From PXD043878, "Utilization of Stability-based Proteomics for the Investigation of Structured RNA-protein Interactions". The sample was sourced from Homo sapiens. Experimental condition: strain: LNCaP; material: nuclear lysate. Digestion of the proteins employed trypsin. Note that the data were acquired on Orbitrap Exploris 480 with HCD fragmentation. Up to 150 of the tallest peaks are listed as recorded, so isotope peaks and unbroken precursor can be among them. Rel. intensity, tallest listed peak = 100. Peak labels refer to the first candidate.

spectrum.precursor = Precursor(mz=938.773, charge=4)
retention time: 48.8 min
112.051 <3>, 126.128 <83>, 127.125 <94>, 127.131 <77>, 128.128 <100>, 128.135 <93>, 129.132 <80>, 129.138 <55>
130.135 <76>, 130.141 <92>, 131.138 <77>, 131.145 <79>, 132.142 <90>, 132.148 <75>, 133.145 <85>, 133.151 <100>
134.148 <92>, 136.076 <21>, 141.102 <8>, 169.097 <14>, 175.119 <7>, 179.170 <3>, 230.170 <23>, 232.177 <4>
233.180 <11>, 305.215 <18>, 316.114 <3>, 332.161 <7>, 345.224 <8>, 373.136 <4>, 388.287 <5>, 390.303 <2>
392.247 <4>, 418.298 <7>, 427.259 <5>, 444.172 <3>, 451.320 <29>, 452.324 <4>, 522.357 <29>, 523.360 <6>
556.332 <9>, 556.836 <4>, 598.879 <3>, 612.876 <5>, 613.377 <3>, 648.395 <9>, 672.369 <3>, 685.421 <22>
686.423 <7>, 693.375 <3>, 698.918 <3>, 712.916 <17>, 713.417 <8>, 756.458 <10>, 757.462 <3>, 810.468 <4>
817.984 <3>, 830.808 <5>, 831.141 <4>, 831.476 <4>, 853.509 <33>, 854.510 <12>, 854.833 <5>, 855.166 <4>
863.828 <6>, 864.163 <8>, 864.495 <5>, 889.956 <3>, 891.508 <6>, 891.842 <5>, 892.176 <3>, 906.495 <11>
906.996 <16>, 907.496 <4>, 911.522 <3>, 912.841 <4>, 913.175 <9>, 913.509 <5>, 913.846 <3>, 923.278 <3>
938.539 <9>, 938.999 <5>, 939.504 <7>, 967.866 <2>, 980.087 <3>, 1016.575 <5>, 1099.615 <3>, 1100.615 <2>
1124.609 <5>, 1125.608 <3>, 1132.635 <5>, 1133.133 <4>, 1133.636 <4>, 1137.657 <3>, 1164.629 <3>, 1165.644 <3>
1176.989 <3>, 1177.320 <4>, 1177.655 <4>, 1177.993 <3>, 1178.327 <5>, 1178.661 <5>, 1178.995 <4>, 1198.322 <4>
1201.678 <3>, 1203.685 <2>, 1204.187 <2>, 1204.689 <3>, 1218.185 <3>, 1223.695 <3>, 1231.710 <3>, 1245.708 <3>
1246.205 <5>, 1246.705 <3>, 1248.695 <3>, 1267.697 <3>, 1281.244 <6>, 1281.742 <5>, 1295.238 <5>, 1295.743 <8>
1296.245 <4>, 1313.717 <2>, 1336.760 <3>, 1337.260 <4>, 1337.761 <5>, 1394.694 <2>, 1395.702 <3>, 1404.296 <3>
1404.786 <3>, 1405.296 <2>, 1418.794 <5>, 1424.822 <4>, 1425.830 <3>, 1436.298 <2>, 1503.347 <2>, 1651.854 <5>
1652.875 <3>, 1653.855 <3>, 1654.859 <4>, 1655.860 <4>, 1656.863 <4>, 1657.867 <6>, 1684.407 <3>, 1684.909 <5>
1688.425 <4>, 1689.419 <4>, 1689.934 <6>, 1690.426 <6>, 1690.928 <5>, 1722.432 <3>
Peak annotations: 451.32 y1, 522.36 y2, 685.42 y3, 756.46 y4, 853.51 y5, 427.26 y5 2+, 1016.58 y6, 1164.63 y18 2+, 392.25 b1, 556.33 b5 2+, 612.88 b6 2+, 648.40 b7 2+, 1424.82 b8, 712.92 b8 2+, 817.98 b10 2+, 1245.71 b18 2+, 830.81 b18 3+, 1295.24 b19 2+, 863.83 b19 3+, 912.84 b20 3+, 1099.62 y7-CH4SO, 1132.64 y18-CH4SO 2+, 141.10 internal-PA-CO, 169.10 internal-PA, 332.16 internal-YPA, 136.08 imm Y, 305.22 tag ion, 126.13 reporter, 127.13 reporter, 127.13 reporter, 128.13 reporter, 128.14 reporter, 129.13 reporter, 129.14 reporter, 130.14 reporter, 130.14 reporter, 131.14 reporter, 131.15 reporter, 132.14 reporter, 132.15 reporter, 133.15 reporter, 133.15 reporter, 134.15 reporter, 452.32 y1 iso1, 523.36 y2 iso1, 556.84 b5 2+ iso1, 613.38 b6 2+ iso1, 686.42 y3 iso1, 713.42 b8 2+ iso1, 757.46 y4 iso1, 831.14 b18 3+ iso1, 831.48 b18 3+ iso2, 854.51 y5 iso1, 864.16 b19 3+ iso1, 864.50 b19 3+ iso2, 913.18 b20 3+ iso1, 913.51 b20 3+ iso2, 913.85 b20 3+ iso3, 1100.62 y7-CH4SO iso1, 1133.13 y18-CH4SO 2+ iso1, 1133.64 y18-CH4SO 2+ iso2, 1246.21 b18 2+ iso1, 1246.71 b18 2+ iso2, 1295.74 b19 2+ iso1, 1296.25 b19 2+ iso2, 1425.83 b8 iso1
Plausible peptides:
1. [+304.2071]-SGK[+304.2071]TELAEPIAIRPTSETVM[+15.9949]YPAYAK[+304.2071] 99%
Formula: C150[13C]21H278N34[15N]6O50S
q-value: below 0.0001
Protein match: Bifunctional glutamate/proline--tRNA ligase (EPRS1, P07814)
Position in protein: 1107-1132
Protein's organism: Homo sapiens
Precursor neutral mass: 3751.063 Da
Order not fixed by the main ion series: G2-E5, P9-I10, A11-T18